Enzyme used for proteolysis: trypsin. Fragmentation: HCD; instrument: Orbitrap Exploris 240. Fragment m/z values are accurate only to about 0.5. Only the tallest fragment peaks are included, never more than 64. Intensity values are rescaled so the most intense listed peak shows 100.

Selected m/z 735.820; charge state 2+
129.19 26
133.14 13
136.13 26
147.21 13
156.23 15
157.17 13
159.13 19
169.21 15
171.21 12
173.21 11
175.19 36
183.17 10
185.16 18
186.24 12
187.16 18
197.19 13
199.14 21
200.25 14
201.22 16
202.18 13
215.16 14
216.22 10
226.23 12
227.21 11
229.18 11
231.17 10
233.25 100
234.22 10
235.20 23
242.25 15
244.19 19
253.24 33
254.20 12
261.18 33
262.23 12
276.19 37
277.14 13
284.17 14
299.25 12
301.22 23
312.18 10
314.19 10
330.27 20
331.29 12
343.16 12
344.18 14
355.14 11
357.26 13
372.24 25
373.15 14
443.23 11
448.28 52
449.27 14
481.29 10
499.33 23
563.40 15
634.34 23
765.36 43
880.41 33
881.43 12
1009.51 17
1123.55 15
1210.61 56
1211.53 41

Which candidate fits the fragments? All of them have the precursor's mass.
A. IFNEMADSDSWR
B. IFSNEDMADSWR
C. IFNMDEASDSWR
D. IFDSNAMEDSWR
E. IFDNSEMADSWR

The peptide is IFSNEDMADSWR (B).

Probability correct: 99%
Matched peaks:
159.13,Imm-W
175.19,y1
233.25,a2
261.18,b2
330.27,b3-H2O
343.16,y2-H2O
344.18,y2-NH3
448.28,y3
449.27,y3 isotope
563.40,y4
634.34,y5
765.36,y6
880.41,y7
881.43,y7 isotope
1009.51,y8
1123.55,y9
1210.61,y10
1211.53,y10 isotope